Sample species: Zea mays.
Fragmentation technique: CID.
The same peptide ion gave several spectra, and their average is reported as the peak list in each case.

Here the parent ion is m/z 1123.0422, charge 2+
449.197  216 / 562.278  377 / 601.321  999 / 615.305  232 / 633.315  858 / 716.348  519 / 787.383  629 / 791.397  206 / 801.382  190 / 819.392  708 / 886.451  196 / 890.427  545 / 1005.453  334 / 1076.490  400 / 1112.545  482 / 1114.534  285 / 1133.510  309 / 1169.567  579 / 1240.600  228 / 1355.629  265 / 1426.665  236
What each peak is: y5+ 601.321 | y6+ +D 716.348 | y7+ +A 787.383 | y8+ +V 886.451 | y10+ +PE 1112.545 | y11+ +G 1169.567 | y12+ +A 1240.600 | y13+ +D 1355.629 | y14+ +A 1426.665 | b4+ 449.197 | b5+ +L 562.278 | b6+ +A 633.315 | b7+ +W 819.392 | b8+ +A 890.427 | b9+ +D 1005.453 | b10+ +A 1076.490 | b11+ +G 1133.510 | b6-H2O+ 615.305 | b7-H2O+ 801.382 | a7+ 791.397
Interpretation: FTAELAWADAGPEVADPEVTR - almost certain
Chemical formula: C100H149N25O34 | Calculated monoisotopic mass: 2244.0699 Da | Bond coverage: 12 of 20 | Order taken from the database: F1-E4, P12-E13, P17-R21